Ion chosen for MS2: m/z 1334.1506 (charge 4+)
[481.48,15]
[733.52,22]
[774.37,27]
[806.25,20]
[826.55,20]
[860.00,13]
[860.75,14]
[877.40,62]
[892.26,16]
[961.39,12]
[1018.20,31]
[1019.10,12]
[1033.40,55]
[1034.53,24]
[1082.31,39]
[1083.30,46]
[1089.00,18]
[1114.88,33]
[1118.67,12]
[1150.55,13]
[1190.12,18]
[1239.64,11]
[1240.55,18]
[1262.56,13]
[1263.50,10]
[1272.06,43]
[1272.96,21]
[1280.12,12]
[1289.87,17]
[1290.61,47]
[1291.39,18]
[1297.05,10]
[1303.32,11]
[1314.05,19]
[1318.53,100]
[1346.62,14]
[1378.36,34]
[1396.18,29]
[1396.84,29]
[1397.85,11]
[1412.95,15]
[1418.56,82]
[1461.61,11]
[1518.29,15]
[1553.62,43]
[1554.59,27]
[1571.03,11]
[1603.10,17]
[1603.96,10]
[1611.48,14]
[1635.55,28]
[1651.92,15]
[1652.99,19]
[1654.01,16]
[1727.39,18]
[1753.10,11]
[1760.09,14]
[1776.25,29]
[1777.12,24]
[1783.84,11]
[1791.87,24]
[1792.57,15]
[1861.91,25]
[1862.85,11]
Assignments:
- 481.48: y4^2+
- 733.52: y2
- 806.25: b10^2+
- 826.55: y9^2+
- 877.40: y10^2+
- 892.26: b5-18 or b12^2+
- 961.39: y4
- 1033.40: y13^2+
- 1082.31: b7
- 1114.88: b16^2+
- 1150.55: b17^2+ or y27^3+
- 1190.12: y16^2+
- 1262.56: y6
- 1263.50: y6 13C
- 1272.06: b20^2+
- 1280.12: y31^3+
- 1290.61: y18^2+
- 1378.36: b22^2+
- 1396.18: y20^2+
- 1553.62: y24^2+
- 1571.03: b26^2+
- 1611.48: b10
- 1651.92: y9
- 1776.25: y28^2+
- 1783.84: b12
- 1861.91: y30^2+
Matches:
  (tmt)-M(ox)QELYGDGK(tmt)DGDTQTDAGGEPDSLGQQPTDTPYEWDLDK(tmt)K(tmt) (0.90)
Modifications: a TMT 6/10/11-plex tag on the N-terminus, oxidation on M1, a TMT 6/10/11-plex tag on K9, a TMT 6/10/11-plex tag on K39 and a TMT 6/10/11-plex tag on K40 | Elemental formula: C218[13C]16H358N52[15N]4O83S | Monoisotopic mass: 5332.5653 Da | Precursor error: +1.5 ppm | Explained intensity: 44% | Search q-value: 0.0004 | Organism: Homo sapiens | Precursor neutral mass: 5332.573 Da | Stretches of unproven order: M1-D7, G8-K9, G11-D12, T13-D16, A17-E20, P21-D22, S23-L24, G25-Q26, P28-D30, P32-E34, W35-D36, L37-D38

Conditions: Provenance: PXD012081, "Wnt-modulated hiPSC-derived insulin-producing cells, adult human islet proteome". Source species: Homo sapiens. The sample: run type: fraction series; material: hiPSC-derived pancreatic endocrine cells and adult pancreatic islets (mixed in TMT pool); extract: basic pH reversed-phase peptide fraction. Digestion protease: trypsin. Instrument used: Orbitrap Fusion. Fragmentation used: CID. Low-resolution MS/MS; allow 0.5 m/z on fragment masses.